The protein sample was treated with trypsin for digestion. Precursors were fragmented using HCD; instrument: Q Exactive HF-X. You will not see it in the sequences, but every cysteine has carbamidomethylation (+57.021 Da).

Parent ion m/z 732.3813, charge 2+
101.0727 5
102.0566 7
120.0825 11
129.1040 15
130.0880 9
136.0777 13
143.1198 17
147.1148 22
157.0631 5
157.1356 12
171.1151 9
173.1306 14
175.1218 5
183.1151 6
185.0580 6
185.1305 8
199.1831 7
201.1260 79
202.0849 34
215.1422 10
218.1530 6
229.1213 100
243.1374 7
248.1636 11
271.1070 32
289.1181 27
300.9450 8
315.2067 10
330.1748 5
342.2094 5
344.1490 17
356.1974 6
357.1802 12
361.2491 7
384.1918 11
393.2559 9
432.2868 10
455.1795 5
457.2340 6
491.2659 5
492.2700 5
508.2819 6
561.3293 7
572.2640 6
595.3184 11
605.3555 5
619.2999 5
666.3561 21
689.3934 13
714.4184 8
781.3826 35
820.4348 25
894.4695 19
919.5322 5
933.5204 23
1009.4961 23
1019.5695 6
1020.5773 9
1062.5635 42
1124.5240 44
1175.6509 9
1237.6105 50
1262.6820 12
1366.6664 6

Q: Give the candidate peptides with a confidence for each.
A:
1. SNSIELMQEALTK (very strong)

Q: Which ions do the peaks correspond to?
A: 147.1148 (y1), 248.1636 (y2), 361.2491 (y3), 432.2868 (y4), 561.3293 (y5), 689.3934 (y6), 820.4348 (y7), 933.5204 (y8), 1062.5635 (y9), 1175.6509 (y10), 1262.6820 (y11), 202.0849 (b2), 289.1181 (b3), 129.1040 (y1-H2O), 130.0880 (y1-NH3), 185.0580 (b2-NH3), 271.1070 (b3-H2O), 384.1918 (b4-H2O), 101.0727 (imm Q), 102.0566 (imm E)
Likely co-fragmented peptide: VELDDLDASDFVK [z=2] - 229.1213 (b2), 342.2094 (b3), 393.2559 (y3), 457.2340 (b4), 508.2819 (y4), 572.2640 (b5), 595.3184 (y5), 666.3561 (y6), 781.3826 (y7), 894.4695 (y8), 1009.4961 (y9), 1124.5240 (y10), 1237.6105 (y11)